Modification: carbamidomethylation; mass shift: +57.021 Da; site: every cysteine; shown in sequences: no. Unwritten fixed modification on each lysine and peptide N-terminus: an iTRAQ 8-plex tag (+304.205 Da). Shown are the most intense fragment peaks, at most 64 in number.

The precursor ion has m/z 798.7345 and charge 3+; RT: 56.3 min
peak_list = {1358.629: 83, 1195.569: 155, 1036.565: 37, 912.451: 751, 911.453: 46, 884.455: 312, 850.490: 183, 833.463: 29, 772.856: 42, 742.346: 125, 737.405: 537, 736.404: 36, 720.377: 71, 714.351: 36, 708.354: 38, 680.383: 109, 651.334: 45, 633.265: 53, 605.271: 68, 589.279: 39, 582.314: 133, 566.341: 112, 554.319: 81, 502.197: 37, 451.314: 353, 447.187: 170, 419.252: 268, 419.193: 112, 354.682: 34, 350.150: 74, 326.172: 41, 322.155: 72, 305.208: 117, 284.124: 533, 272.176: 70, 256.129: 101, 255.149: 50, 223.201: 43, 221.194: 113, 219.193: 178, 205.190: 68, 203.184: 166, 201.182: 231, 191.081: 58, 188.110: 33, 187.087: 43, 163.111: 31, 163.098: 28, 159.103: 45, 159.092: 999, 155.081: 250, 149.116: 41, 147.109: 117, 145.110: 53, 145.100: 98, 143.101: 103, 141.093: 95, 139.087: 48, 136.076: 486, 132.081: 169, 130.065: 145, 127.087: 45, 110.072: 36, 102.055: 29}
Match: NYCGLPGEYWLGNDK
Probability: 99%
Could also be: nothing close
Mods: only the fixed ones; Matched intensity: 70%; Bonds covered: 11 of 14; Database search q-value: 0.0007; Species: Homo sapiens; Measured neutral mass: 2393.182 Da
Fragment annotation: imm. W at 159.092 | b5 at 912.451 | y4 at 737.405 | int. PGE at 284.124 | imm. Y at 136.076 | y1 at 451.314 | a5 at 884.455 | b1 at 419.252 | int. PG at 155.081 | y5 at 850.490 | int. PGEY at 447.187 | b8 at 1195.569 | b2 at 582.314 | b3 at 742.346 | tag ion at 305.208 | y2 at 566.341 | y3 at 680.383 | b9 at 1358.629 | a2 at 554.319 | int. YW at 350.150 | int. YW-CO at 322.155 | y4-NH3 at 720.377 | int. PGEYW at 633.265 | int. PG-CO at 127.087 | y6 at 1036.565 | a3 at 714.351 | imm. E at 102.055 | y5-NH3 at 833.463

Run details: The biological material was derived from Homo sapiens. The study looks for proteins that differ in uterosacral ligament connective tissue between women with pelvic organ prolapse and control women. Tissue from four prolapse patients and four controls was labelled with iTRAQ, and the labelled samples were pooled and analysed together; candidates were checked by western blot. The sample: material: uterosacral ligament connective tissue. Proteins were digested with trypsin. The spectra were recorded on Q Exactive.